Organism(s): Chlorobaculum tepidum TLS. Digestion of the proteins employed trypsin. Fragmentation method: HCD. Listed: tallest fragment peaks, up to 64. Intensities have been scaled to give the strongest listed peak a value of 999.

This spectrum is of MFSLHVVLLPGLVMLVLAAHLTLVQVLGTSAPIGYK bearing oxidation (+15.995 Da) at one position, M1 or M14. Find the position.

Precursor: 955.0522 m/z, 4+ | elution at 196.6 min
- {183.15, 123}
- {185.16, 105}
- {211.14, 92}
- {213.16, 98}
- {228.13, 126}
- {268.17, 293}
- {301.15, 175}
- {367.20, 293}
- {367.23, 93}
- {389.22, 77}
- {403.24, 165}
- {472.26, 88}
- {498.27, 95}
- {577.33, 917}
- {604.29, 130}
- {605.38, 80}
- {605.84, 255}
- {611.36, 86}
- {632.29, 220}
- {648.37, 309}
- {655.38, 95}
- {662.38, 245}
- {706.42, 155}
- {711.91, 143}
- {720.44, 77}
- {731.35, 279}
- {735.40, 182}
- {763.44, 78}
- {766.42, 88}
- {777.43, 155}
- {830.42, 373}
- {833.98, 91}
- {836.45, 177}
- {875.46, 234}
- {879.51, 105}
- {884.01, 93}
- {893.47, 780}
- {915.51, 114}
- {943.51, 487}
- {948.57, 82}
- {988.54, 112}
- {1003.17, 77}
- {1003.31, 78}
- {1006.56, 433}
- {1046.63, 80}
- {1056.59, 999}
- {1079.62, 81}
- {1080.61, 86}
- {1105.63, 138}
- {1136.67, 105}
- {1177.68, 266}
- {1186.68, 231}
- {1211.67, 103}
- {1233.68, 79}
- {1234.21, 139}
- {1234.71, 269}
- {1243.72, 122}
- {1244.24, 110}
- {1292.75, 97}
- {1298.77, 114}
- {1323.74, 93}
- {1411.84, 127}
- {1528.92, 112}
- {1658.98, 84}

b7 at 830.42, b8 at 943.51 and b9 at 1056.59 will fit M1 but will not fit M14. The peptide is M[Oxidation]FSLHVVLLPGLVMLVLAAHLTLVQVLGTSAPIGYK; the site is M1.

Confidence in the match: 0.99
Interpreted peaks: int. LP-CO = 183.15, int. VL-CO = 185.16, int. LP = 211.14, int. VL = 213.16, int. VQ = 228.13, int. LPG = 268.17, y3 = 367.20, int. PGLV = 367.23, b8(2+) = 472.26, int. PGLVM = 498.27, y5 = 577.33, a5 = 604.29, b11(2+) = 605.84, int. PGLVML = 611.36, b5 = 632.29, y6 = 648.37, b12(2+) = 662.38, b13(2+) = 711.91, b6 = 731.35, y7 = 735.40, b7-CH4SO = 766.42, b14(2+) = 777.43, b7 = 830.42, b15(2+) = 833.98, y8 = 836.45, y9-H2O = 875.46, b8-CH4SO = 879.51, y9 = 893.47, a8 = 915.51, b8 = 943.51, y10-H2O = 988.54, y10 = 1006.56, b9 = 1056.59, b20(2+) = 1079.62, y11 = 1105.63, b22-H2O(2+) = 1177.68, b22(2+) = 1186.68, y12 = 1233.68, b23-H2O(2+) = 1234.21, b23-H2O(2+) 13C = 1234.71, b24(2+) = 1292.75, b12 = 1323.74